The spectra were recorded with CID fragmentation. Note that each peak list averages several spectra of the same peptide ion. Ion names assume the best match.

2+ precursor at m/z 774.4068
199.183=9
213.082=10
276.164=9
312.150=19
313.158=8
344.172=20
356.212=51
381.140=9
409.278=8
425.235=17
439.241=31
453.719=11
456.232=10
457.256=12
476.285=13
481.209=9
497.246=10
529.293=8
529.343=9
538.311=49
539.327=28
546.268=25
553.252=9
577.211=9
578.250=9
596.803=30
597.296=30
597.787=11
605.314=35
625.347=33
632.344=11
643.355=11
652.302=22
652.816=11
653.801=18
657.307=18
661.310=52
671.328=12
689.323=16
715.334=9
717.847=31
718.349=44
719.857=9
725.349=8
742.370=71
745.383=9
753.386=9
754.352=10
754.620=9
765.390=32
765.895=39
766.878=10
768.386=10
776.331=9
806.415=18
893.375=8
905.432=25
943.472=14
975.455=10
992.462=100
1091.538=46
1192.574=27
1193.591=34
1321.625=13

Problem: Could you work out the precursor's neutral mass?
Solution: By the relation M = (m/z − 1.00728) × 2, M is 1546.799 Da.

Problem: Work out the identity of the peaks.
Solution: 276.164 y2 +TR, 605.314 y5 +EVT, 742.370 y6 +H, 905.432 y7 +Y, 992.462 y8 +S, 1091.538 y9 +V, 546.268 y9 2+, 1192.574 y10 +T, 1321.625 y11 +E, 661.310 y11 2+, 717.847 y12 2+ +L, 356.212 b3 +LLE, 457.256 b4 +T, 643.355 b6 +VS, 806.415 b7 +Y, 943.472 b8 +H, 725.349 y6-NH3, 652.302 y11-H2O 2+, 538.311 b5-H2O, 625.347 b6-H2O, 765.390 parent-H2O 2+, 344.172 internal LET, 718.349 y12 2+ iso1, 765.895 parent-H2O 2+ iso1, 1193.591 y10 iso1

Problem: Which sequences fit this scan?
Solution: LLETVSYHEVTTR (confidence 99%)